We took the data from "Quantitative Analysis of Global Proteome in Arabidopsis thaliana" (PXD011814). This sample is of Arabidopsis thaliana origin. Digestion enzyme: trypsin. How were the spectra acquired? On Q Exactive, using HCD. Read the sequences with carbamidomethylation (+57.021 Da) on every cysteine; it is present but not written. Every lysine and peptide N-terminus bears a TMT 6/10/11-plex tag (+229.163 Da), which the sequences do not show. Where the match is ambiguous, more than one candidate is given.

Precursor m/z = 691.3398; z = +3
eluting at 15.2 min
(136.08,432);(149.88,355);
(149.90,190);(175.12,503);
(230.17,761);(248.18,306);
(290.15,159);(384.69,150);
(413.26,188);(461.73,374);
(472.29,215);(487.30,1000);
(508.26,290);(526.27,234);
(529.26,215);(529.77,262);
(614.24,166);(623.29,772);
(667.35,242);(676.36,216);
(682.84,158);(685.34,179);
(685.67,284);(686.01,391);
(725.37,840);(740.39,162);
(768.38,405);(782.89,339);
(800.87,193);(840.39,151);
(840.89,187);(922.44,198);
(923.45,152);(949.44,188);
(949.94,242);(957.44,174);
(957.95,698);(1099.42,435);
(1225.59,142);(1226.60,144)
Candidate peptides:
1) YDN[Deamidated]CNSDGSKPTVR [0.55]
Fragment assignments: 175.12: y1, 472.29: y4, 487.30: y7 2+, 725.37: y11 2+, 782.89: y12 2+, 840.39: y13 2+, 508.26: b2, 623.29: b3, 1099.42: b7, 800.87: b10 2+, 949.44: b13 2+, 685.34: parent-H2O 3+, 685.67: parent-NH3 3+, 136.08: Imm-Y, 230.17: tag ion, 686.01: parent-NH3 3+ iso1, 840.89: y13 2+ iso1, 949.94: b13 2+ iso1